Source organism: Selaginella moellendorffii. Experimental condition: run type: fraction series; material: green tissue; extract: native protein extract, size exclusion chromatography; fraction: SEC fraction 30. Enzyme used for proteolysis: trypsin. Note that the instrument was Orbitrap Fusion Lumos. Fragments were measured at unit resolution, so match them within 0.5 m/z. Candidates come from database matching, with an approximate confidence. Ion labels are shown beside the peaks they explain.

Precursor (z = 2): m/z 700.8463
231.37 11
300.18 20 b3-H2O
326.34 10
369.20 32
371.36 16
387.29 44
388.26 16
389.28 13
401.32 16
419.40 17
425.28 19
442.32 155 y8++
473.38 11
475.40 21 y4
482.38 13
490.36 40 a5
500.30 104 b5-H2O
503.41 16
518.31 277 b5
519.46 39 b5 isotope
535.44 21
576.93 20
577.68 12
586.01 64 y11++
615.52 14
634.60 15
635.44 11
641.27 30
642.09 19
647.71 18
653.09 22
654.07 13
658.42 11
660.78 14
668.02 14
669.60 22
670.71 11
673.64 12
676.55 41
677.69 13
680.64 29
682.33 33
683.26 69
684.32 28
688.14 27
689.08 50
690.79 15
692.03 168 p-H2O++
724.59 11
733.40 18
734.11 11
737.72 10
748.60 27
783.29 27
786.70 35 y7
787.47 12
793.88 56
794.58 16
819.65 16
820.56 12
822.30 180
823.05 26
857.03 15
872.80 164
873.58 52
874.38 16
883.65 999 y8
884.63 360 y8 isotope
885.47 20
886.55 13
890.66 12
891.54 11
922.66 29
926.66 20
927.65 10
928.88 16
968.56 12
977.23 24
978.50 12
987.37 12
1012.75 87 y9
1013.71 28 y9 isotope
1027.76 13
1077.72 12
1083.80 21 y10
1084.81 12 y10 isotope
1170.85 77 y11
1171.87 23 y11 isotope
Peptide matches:
1. VMSAEPPDVTQAR (prob. 99%)
Modified residues: none; Molecular formula: C58H97N17O21S; Intensity explained: 60%; Bonds covered: 6 of 12; Order not shown by the fragments: V1-M2, P7-V9, T10-R13